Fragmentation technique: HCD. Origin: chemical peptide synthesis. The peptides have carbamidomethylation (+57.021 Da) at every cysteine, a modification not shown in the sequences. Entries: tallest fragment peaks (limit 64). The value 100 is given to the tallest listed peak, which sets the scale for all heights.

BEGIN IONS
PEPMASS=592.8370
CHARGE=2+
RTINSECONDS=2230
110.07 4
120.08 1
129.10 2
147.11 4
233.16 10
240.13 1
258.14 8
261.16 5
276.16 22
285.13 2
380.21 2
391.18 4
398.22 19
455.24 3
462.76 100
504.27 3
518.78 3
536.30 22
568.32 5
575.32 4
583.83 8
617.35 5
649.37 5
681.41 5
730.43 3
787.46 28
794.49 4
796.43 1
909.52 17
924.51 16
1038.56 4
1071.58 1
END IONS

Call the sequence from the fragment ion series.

For the precursor at m/z 592.8370 in charge state 2+, the neutral mass is 1183.659 Da.

Series: y; read from: C-terminus; start: water plus a proton (19.018):
y1 147.11: +128.09 = K
y2 276.16: +129.05 = E
y3 391.18: +115.02 = D
y4 504.27: +113.09 = L/I
y5 617.35: +113.08 = L/I
y6 730.43: +113.08 = L/I
y7 787.46: +57.03 = G
y8 924.51: +137.05 = H
y9 1071.58: +147.07 = F
Final y -> MH+: 113.09 = L/I

b ions: N-terminus first, starting mass one proton (1.007):
b2 261.16: +260.15 = possibly F + L/I
b3 398.22: +137.06 = H
b4 455.24: +57.02 = G
b5 568.32: +113.08 = L/I
b6 681.41: +113.09 = L/I
b7 794.49: +113.08 = L/I
b8 909.52: +115.03 = D
b9 1038.56: +129.04 = E
Difference between MH+ less water and the last b ion: 128.10 = K

The peptide assignment is IFHGILIDEK, for which the calculated mass is 1183.660 Da. The mass differences alone cannot distinguish L from I.

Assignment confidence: firm
Ions assigned:
462.76,y8(2+)
787.46,y7
276.16,y2
536.30,y9(2+)
398.22,b3
909.52,b8
924.51,y8
233.16,a2
258.14,y2-18
583.83,precursor-18(2+)
261.16,b2
568.32,b5
681.41,b6
617.35,y5
110.07,immonium H
391.18,y3
794.49,b7
1038.56,b9
147.11,y1
455.24,b4
730.43,y6
504.27,y4
129.10,y1-18
285.13,int. FH
380.21,b3-18
1071.58,y9
120.08,immonium F